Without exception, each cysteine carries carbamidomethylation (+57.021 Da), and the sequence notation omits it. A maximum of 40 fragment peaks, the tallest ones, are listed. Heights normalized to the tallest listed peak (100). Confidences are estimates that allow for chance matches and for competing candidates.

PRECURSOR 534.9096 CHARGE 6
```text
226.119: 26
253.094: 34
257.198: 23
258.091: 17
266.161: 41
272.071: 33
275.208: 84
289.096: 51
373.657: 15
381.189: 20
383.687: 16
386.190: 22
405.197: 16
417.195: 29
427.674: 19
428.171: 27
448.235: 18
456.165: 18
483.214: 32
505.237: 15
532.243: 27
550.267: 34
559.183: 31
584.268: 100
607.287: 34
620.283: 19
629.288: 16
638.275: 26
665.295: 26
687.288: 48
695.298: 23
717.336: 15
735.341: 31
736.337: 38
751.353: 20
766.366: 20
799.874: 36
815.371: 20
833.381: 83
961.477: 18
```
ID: CQTGCHKPGVGHGTEPCKHDKPADCDKK, 90%
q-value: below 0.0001
Source protein: Expressed conserved protein (EmuJ_000108800, A0A087VYA2)
Location: 30-57
Precursor neutral mass: 3203.414 Da
Order not shown by the fragments: C1-Q2, T3-H12, G13-E15, C17-K18, H19-D20, C25-D26
Annotation: 253.094 = int HD; 257.198 = y2-H2O+; 258.091 = int PC; 266.161 = int HK; 272.071 = b2-NH3+; 275.208 = y2+; 289.096 = b2+; 381.189 = int KHD; 405.197 = y10+++; 417.195 = y7++; 427.674 = b7-H2O++; 428.171 = b7-NH3++; 456.165 = int TGCH; 483.214 = int GCHK; 550.267 = y4+; 559.183 = int PADCD; 607.287 = y10++; 629.288 = y16+++; 638.275 = int PCKHD; 665.295 = y5+; 736.337 = y6+; 751.353 = y12++; 766.366 = int PCKHDK; 799.874 = y13++; 815.371 = y7-H2O+; 833.381 = y7+; 961.477 = y8+

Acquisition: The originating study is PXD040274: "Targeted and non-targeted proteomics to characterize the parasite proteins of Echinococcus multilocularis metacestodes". The specimen is from Echinococcus multilocularis. Enzymatic digestion was performed using trypsin. The technique used to fragment the peptides was HCD.